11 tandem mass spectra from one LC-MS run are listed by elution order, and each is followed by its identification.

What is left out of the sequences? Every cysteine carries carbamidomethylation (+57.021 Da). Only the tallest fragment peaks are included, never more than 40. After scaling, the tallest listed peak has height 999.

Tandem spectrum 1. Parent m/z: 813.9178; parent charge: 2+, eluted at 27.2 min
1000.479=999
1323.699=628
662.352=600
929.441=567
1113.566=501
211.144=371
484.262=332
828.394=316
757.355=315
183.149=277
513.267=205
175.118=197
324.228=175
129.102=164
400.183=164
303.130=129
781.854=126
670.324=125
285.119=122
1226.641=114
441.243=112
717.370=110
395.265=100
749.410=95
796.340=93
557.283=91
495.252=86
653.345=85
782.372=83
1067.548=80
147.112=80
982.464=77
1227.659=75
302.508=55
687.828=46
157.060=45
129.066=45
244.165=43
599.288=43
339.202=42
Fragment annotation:
* 175.118 = y1 +R
* 484.262 = y4 +HTA
* 599.288 = y5 +D
* 670.324 = y6 +A
* 757.355 = y7 +S
* 828.394 = y8 +A
* 929.441 = y9 +T
* 1000.479 = y10 +A
* 1113.566 = y11 +I
* 557.283 = y11²⁺
* 1226.641 = y12 +I
* 1323.699 = y13 +P
* 662.352 = y13²⁺
* 303.130 = b3 +SSQ
* 400.183 = b4 +P
* 513.267 = b5 +I
* 982.464 = y10-H2O
* 653.345 = y13-H2O²⁺
* 717.370 = y14-H2O²⁺
* 157.060 = b2-H2O
* 285.119 = b3-H2O
* 495.252 = b5-H2O
* 183.149 = internal PI-CO
* 211.144 = internal PI
* 324.228 = internal PII
* 339.202 = internal QPI
* 395.265 = internal PIIA
What it could be:
#1 SSQPIIATASADHTAR at M+1 [99%]

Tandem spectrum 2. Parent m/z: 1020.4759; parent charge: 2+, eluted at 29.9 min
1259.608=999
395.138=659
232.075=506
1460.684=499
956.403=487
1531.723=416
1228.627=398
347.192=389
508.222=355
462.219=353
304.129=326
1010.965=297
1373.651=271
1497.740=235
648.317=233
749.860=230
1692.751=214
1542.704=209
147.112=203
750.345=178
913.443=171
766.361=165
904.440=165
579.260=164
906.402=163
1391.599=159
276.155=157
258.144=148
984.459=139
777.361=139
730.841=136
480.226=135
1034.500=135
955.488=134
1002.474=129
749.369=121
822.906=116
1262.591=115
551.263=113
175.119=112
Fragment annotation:
* 147.112 = y1 +K
* 276.155 = y2 +E
* 347.192 = y3 +A
* 462.219 = y4 +D
* 648.317 = y6 +SV
* 777.361 = y7 +E
* 906.402 = y8 +E
* 1034.500 = y9 +K
* 1259.608 = y11 +PQ
* 1373.651 = y12 +N
* 1460.684 = y13 +S
* 730.841 = y13²⁺
* 1531.723 = y14 +A
* 766.361 = y14²⁺
* 822.906 = y15²⁺ +L
* 904.440 = y16²⁺ +Y
* 984.459 = y17²⁺ +C
* 232.075 = b2 +AC
* 395.138 = b3 +Y
* 508.222 = b4 +L
* 579.260 = b5 +A
* 1262.591 = b11
* 1692.751 = b15
* 258.144 = y2-H2O
* 480.226 = a4
* 551.263 = a5
* 1010.965 = precursor-H2O²⁺
What it could be:
#1 ACYLASNPQKEESVDAEK at M+1 [99%]

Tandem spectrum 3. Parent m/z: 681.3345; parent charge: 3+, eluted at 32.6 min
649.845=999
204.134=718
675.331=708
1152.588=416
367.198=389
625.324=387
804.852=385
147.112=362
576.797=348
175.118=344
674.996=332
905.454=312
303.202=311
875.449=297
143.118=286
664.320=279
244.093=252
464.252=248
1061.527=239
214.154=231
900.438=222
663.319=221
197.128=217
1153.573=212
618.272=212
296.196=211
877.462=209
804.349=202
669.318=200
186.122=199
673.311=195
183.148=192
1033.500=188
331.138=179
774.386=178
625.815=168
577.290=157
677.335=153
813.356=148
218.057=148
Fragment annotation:
* 147.112 = y1 +K
* 204.134 = y2 +G
* 303.202 = y3 +V
* 774.386 = y7
* 875.449 = y8 +T
* 1061.527 = y9 +W
* 900.438 = y15²⁺
* 813.356 = b13²⁺
* 186.122 = y2-H2O
* 804.349 = b13-H2O²⁺
* 804.852 = b13-NH3²⁺
* 214.154 = a2
* 674.996 = precursor-H2O³⁺
* 675.331 = precursor-NH3³⁺
What it could be:
#1 QIKEQHSEWTDNEIVGK at M+1 [95%]

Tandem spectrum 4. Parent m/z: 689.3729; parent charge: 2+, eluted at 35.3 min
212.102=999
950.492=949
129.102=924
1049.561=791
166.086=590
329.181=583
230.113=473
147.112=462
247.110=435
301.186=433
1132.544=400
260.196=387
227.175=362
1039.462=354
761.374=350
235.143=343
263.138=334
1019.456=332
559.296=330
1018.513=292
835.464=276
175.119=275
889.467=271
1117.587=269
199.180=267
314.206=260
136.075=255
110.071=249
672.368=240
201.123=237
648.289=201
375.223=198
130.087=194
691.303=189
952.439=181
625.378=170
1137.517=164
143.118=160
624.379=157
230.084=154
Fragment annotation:
* 147.112 = y1 +K
* 260.196 = y2 +I
* 375.223 = y3 +D
* 835.464 = y7
* 950.492 = y8 +N[Deamidated]
* 1049.561 = y9 +V
* 230.113 = b3 +GTA
* 329.181 = b4 +V
* 129.102 = y1-H2O
* 130.087 = y1-NH3
* 212.102 = b3-H2O
* 301.186 = a4
What it could be:
#1 GTAVVN[Deamidated]GQFKDIK [98%]

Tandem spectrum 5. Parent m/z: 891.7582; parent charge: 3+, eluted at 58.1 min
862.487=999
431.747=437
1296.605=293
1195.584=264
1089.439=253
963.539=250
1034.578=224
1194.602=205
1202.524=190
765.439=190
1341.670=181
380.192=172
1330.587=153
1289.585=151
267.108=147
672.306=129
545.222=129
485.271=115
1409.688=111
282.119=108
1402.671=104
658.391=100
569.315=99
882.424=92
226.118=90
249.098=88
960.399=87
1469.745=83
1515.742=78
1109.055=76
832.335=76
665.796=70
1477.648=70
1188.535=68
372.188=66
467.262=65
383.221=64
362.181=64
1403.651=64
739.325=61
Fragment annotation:
* 569.315 = y5
* 765.439 = y7 +PV
* 383.221 = y7²⁺
* 862.487 = y8 +P
* 431.747 = y8²⁺
* 963.539 = y9 +T
* 1034.578 = y10 +A
* 1194.602 = y11 +C
* 1341.670 = y12 +F
* 1469.745 = y13 +Q
* 1195.584 = y20²⁺
* 282.119 = b3 +SGH
* 672.306 = b6 +YNL
* 832.335 = b7 +C
* 960.399 = b8 +Q
* 1089.439 = b9 +E
* 545.222 = b9²⁺
* 1202.524 = b10 +I
* 1330.587 = b11 +Q
* 665.796 = b11²⁺
* 1477.648 = b12 +F
* 739.325 = b12²⁺
What it could be:
#1 SGHYNLCQEIQFCATPPVHGSLR at M+2 [99%]

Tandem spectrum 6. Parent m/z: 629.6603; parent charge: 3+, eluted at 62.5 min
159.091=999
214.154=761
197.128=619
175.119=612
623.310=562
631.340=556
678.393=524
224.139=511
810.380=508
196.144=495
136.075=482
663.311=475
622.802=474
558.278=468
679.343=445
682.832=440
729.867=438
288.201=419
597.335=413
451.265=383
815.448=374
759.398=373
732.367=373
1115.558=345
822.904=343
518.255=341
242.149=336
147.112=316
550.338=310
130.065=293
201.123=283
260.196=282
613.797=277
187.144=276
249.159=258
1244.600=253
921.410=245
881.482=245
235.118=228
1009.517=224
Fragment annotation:
* 175.119 = y1 +R
* 288.201 = y2 +L
* 451.265 = y3 +Y
* 550.338 = y4 +V
* 678.393 = y5 +Q
* 815.448 = y6 +H
* 1115.558 = y9 +GNE
* 558.278 = y9²⁺
* 1244.600 = y10 +E
* 622.802 = y10²⁺
* 679.343 = y11²⁺ +L
* 729.867 = y12²⁺ +T
* 822.904 = y13²⁺ +W
* 242.149 = b2 +QL
* 613.797 = y10-H2O²⁺
* 224.139 = b2-H2O
* 214.154 = a2
* 623.310 = precursor-H2O³⁺
* 136.075 = imm Y
* 159.091 = imm W
What it could be:
#1 QLWTLEGNEHQVYLR at M+1 [99%]

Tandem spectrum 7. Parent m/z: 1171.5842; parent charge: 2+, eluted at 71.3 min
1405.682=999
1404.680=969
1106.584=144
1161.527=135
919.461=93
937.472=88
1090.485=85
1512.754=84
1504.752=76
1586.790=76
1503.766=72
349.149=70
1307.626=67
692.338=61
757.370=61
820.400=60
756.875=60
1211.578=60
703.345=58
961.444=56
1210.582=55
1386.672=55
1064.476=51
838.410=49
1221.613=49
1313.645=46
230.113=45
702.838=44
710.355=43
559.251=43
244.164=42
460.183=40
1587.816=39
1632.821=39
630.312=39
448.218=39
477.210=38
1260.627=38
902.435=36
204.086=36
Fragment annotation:
* 244.164 = y2 +PK
* 1210.582 = y11
* 1307.626 = y12 +P
* 1404.680 = y13 +P
* 702.838 = y13²⁺
* 1503.766 = y14 +V
* 710.355 = b6
* 838.410 = b7 +Q
* 937.472 = b8 +V
* 1386.672 = y13-H2O
* 692.338 = b6-H2O
* 820.400 = b7-H2O
* 919.461 = b8-H2O
* 230.113 = internal TQ
* 349.149 = internal QGY
* 448.218 = internal GYQV
* 477.210 = internal QGYQ
* 703.345 = y13²⁺ M+1
* 1211.578 = y11 M+1
* 1405.682 = y13 M+1
What it could be:
#1 LFTQGYQVPPGATYTCIEAPK at M+1 [90%]

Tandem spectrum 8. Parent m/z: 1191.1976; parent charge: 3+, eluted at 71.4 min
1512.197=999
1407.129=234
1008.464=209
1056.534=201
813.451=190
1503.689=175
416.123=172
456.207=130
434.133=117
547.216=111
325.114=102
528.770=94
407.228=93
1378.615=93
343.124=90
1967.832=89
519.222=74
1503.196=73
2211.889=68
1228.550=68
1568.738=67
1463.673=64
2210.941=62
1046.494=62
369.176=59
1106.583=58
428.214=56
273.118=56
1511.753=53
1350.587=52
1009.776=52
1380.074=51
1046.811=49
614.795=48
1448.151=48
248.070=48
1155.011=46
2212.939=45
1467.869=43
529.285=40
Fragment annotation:
* 813.451 = y6
* 407.228 = y6²⁺
* 1056.534 = y9 +GAD
* 528.770 = y9²⁺
* 614.795 = y11²⁺ +GD
* 1155.011 = y20²⁺
* 1228.550 = y21²⁺ +F
* 1378.615 = y24²⁺ +GNE
* 1407.129 = y25²⁺ +G
* 1463.673 = y26²⁺ +L
* 1512.197 = y27²⁺ +P
* 1568.738 = y28²⁺ +L
* 434.133 = b4
* 547.216 = b5 +L
* 1503.196 = y27-H2O²⁺
* 1503.689 = y27-NH3²⁺
* 416.123 = b4-H2O
* 2211.889 = b20-NH3
* 519.222 = a5
* 248.070 = internal SC
What it could be:
#1 DASCLPLGGNEFTCVCNEGFIGDGADCRPRPK at M+2 [90%]

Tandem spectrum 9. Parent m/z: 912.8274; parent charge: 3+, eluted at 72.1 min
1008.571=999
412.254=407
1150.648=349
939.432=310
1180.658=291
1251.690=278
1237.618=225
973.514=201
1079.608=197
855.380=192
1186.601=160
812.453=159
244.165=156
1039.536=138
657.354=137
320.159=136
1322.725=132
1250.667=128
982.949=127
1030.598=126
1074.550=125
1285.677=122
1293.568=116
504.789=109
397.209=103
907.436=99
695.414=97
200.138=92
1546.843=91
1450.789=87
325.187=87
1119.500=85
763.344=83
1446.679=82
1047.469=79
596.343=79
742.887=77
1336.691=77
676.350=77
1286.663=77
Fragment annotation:
* 244.165 = y2 +PK
* 412.254 = y4 +PA
* 812.453 = y8
* 1008.571 = y10 +PV
* 504.789 = y10²⁺
* 1079.608 = y11 +A
* 1180.658 = y12 +T
* 1251.690 = y13 +A
* 1322.725 = y14 +A
* 1450.789 = y15 +Q
* 596.343 = b6
* 695.414 = b7 +V
* 1039.536 = b10 +SEQ
* 1186.601 = b11 +F
* 1285.677 = b12 +V
* 742.887 = b14²⁺ +QA
* 1286.663 = b26-NH3²⁺
* 200.138 = internal AK
* 397.209 = internal PEAV
What it could be:
#1 VAKPEAVSEQFVQAATAPVAETVPAPK at M+1 [99%]

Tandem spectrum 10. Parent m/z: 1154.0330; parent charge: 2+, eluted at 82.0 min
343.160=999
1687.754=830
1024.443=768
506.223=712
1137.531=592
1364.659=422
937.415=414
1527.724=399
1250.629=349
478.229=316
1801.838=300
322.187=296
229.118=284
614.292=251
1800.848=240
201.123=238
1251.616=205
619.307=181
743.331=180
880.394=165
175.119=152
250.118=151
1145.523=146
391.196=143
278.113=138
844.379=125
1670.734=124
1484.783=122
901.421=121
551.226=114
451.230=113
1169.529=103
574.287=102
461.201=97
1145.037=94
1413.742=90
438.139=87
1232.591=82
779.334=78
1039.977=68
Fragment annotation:
* 175.119 = y1 +R
* 322.187 = y2 +F
* 451.230 = y3 +E
* 614.292 = y4 +Y
* 743.331 = y5 +E
* 880.394 = y6 +H
* 937.415 = y7 +G
* 1024.443 = y8 +S
* 1137.531 = y9 +L
* 1364.659 = y11 +NL
* 1527.724 = y12 +Y
* 1687.754 = y13 +C
* 844.379 = y13²⁺
* 1800.848 = y14 +I
* 229.118 = b2 +DL
* 343.160 = b3 +N
* 506.223 = b4 +Y
* 619.307 = b5 +I
* 779.334 = b6 +C
* 1169.529 = b9 +YNL
* 1670.734 = y13-NH3
* 201.123 = a2
* 478.229 = a4
* 250.118 = internal NY-CO
* 278.113 = internal NY
* 391.196 = internal LNY
* 551.226 = internal NYIC
* 1801.838 = y14 M+1
What it could be:
#1 DLNYICYNLLSGHEYEFR at M+1 [99%]

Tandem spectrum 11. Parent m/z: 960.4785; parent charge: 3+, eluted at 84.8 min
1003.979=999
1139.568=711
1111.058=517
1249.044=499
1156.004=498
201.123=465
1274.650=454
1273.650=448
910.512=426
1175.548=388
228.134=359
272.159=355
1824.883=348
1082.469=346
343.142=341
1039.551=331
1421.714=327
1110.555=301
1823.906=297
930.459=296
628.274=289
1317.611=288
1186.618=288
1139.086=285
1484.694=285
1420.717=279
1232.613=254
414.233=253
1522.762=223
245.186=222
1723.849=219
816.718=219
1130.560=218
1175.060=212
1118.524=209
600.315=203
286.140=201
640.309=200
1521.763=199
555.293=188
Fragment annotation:
* 910.512 = y8
* 1039.551 = y9 +E
* 1186.618 = y10 +F
* 1273.650 = y11 +S
* 1420.717 = y12 +F
* 1521.763 = y13 +T
* 1723.849 = y15 +N[Deamidated]S
* 1824.883 = y16 +T
* 1111.058 = y19²⁺ +PLW
* 1139.568 = y20²⁺ +G
* 1232.613 = y21²⁺ +W
* 414.233 = b4
* 600.315 = b5 +W
* 1130.560 = y20-H2O²⁺
* 640.309 = b6-NH3
* 1274.650 = y11 M+1
* 1421.714 = y12 M+1
* 1522.762 = y13 M+1
What it could be:
#1 SVLNWGPLWTN[Deamidated]STFSFESANQHLLK at M+2 [90%]

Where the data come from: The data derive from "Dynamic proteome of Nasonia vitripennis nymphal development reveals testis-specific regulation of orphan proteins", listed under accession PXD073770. The sample was sourced from Nasonia vitripennis. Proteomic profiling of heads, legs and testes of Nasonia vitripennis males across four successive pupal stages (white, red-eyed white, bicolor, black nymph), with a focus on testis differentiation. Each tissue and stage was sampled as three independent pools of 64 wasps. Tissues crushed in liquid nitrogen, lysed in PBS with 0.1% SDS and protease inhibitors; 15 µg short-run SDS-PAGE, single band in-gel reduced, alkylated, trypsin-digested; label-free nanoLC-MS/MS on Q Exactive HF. Digested with trypsin. MS/MS acquired on Q Exactive HF.